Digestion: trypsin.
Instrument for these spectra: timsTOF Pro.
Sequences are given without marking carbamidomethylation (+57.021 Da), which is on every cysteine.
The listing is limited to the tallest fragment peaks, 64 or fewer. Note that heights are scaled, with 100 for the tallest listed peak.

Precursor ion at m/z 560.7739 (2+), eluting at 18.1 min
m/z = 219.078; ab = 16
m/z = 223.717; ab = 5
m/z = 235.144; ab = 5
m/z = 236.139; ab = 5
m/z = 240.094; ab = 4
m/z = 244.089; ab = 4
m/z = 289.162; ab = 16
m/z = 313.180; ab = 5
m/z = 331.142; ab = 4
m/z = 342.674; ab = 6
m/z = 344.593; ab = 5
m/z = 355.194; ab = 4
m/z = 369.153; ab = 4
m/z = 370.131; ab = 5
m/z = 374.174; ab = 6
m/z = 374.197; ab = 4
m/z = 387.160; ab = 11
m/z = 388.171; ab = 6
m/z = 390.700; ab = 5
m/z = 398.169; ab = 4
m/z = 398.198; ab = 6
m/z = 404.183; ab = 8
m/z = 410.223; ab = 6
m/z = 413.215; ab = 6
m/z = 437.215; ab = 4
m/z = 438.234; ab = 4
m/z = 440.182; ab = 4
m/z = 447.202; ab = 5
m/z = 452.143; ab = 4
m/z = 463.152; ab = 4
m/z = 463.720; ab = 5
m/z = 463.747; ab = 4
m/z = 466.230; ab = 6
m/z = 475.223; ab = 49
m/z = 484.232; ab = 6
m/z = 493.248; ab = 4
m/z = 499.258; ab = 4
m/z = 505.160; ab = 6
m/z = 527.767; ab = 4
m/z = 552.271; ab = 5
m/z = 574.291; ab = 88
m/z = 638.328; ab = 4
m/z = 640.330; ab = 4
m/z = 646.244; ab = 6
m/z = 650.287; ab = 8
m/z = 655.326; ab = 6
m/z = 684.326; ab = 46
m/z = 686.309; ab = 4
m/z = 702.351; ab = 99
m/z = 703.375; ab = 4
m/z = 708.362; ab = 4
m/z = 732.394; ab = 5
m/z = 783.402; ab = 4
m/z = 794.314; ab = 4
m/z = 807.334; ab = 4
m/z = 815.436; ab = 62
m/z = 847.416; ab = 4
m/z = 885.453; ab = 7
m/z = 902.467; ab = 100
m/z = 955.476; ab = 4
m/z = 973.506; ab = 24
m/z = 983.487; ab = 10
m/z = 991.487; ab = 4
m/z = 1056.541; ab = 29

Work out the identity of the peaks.
y3 at 289.162, y4 at 404.183, y5 at 475.223, y6 at 574.291, y7 at 702.351, y8 at 815.436, y9 at 902.467, y10 at 973.506, b2 at 219.078, y4-NH3 at 387.160, y7-H2O^2 at 342.674, y9-NH3 at 885.453, b4-CH4SO at 355.194

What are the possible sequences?
M(+15.99)ASLQVADGGR
Match confidence: 0.99
Runners-up: -

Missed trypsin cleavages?
None present.

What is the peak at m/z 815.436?
Ion y8 is the peak at m/z 815.436: the last 8 residues (LQVADGGR), charge 1+.

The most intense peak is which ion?
The signal at m/z 902.467 is annotated y9: the last 9 residues (SLQVADGGR), charge 1+.